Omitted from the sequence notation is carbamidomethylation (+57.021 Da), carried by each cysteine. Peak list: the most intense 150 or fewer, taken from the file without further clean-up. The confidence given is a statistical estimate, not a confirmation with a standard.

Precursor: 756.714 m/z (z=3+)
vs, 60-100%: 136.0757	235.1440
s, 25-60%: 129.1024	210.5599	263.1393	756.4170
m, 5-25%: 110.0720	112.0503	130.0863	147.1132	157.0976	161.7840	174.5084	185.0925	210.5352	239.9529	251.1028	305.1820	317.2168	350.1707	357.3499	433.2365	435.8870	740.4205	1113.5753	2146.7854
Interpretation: VYSPSAEVQGHGPGQEVLQTGK - fairly confident
Modified residues: none; Theoretical neutral mass: 2267.1182 Da; Share of listed intensity explained: 67%; Backbone bonds with an ion: 6 of 21; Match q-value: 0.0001; Source protein: DUF971 domain-containing protein (H16_A0444, Q0KEH7); Organism: Cupriavidus necator; Residues the ladder does not order: V1-Y2, P4-H11, G12-L18, T20-G21
What each peak is:
110.0720,imm H
129.1024,y1-H2O
130.0863,y1-NH3
136.0757,imm Y
147.1132,y1
157.0976,int SP-CO
185.0925,int SP
235.1440,a2
251.1028,int YS
263.1393,b2
305.1820,y3
350.1707,b3
433.2365,y4
1113.5753,y11

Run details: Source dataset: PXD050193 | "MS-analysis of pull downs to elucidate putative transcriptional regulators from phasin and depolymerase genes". Sample source (organism): Cupriavidus necator H16. Sample conditions: strain: Re2058/pCB113 (derived from H16); material: promoter pull-down eluate from crude protein extract; medium: mineral salts medium with canola oil and urea; treatment: promoter DNA pull-down. enzyme=trypsin. Mass spectrometer: Q Exactive HF. The software merged each recognised isotope cluster into one peak at charge 1.